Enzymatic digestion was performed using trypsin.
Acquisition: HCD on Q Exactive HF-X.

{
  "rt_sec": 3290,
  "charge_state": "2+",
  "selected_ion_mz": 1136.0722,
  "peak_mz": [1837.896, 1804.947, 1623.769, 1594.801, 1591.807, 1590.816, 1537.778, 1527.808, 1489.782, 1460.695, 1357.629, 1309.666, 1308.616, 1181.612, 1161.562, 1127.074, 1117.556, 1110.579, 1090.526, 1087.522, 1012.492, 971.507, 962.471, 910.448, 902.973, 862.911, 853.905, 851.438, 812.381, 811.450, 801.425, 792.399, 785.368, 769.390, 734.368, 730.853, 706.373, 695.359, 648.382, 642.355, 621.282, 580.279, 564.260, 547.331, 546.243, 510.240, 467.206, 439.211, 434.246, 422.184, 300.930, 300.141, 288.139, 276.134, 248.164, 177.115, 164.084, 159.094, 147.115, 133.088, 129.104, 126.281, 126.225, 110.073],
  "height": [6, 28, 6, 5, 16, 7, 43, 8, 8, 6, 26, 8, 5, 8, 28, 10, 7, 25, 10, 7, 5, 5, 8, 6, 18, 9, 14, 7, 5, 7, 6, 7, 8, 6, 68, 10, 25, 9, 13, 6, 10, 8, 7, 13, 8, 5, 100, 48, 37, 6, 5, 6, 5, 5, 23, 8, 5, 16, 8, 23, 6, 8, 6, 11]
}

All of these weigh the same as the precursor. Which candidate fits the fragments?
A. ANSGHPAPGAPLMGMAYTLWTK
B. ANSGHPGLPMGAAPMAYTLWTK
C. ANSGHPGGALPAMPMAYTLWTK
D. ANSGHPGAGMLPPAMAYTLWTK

B: ANSGHPGLPMGAAPMAYTLWTK. b and y ions matched: 18 for A, 26 for B, 21 for C and 21 for D.

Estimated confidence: firm
Identified fragments:
110.073	immonium H
129.104	y1-H2O+
147.115	y1+
159.094	immonium W
248.164	y2+
288.139	internal WT
300.141	internal APM
434.246	y3+
439.211	a5+
467.206	b5+
547.331	y4+
564.260	b6+
621.282	b7+
648.382	y5+
706.373	a8+
730.853	b16++
734.368	b8+
769.390	y14++
811.450	y6+
812.381	b17++
853.905	b18-H2O++
862.911	b18++
902.973	y17++
910.448	b19-H2O++
962.471	b10+
971.507	y18++
1012.492	b20++
1090.526	b12+
1110.579	y9+
1127.074	precursor-H2O++
1161.562	b13+
1181.612	y10+
1460.695	b16+
1537.778	y14+
1623.769	b17+
1804.947	y17+
1837.896	b19+